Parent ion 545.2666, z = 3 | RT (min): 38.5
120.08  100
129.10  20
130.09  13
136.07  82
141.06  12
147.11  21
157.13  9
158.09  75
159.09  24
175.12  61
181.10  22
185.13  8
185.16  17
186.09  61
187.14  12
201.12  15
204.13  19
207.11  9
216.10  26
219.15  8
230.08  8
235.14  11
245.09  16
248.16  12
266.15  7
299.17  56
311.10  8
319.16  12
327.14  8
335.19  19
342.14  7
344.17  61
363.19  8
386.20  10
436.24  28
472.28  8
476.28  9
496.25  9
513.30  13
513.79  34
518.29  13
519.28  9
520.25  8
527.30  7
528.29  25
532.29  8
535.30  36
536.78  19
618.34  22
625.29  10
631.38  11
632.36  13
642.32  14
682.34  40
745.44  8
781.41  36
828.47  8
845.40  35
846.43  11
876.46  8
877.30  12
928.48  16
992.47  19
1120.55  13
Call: NAISQQFYM(+15.99)VTSTK, probability 0.99
Modifications: oxidation on M9; Calculated monoisotopic mass: 1632.7818 Da; Explained intensity: 59%; Cleavages seen: 12 of 13; Protein's organism: Caenorhabditis elegans; Residues whose order the peaks leave open: N1-A2
Fragment annotation:
| m/z | ion |
|---|---|
| 120.08 | Imm-F |
| 129.10 | y1-H2O |
| 130.09 | y1-NH3 |
| 136.07 | Imm-Y |
| 147.11 | y1 |
| 157.13 | internal AI-CO |
| 158.09 | a2 |
| 159.09 | y3-H2O²⁺ |
| 185.13 | internal AI |
| 186.09 | b2 |
| 201.12 | internal IS |
| 216.10 | internal SQ |
| 248.16 | y2 |
| 299.17 | b3 |
| 311.10 | internal YM(+15.99) |
| 335.19 | y3 |
| 386.20 | b4 |
| 436.24 | y4 |
| 496.25 | b5-H2O |
| 535.30 | y5 |
| 618.34 | y6-CH4SO |
| 625.29 | b6-NH3 |
| 642.32 | b6 |
| 682.34 | y6 |
| 845.40 | y7 |
| 928.48 | y8-CH4SO |
| 992.47 | y8 |
| 1120.55 | y9 |

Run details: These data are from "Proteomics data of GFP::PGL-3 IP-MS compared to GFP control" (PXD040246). The analysed material came from Caenorhabditis elegans. Conditions of this sample: material: embryos; treatment: heat stress (26 °C); extract: GFP-Trap immunoprecipitation. Protease for the digest: trypsin. Acquisition details: instrument Orbitrap Exploris 480, fragmentation HCD.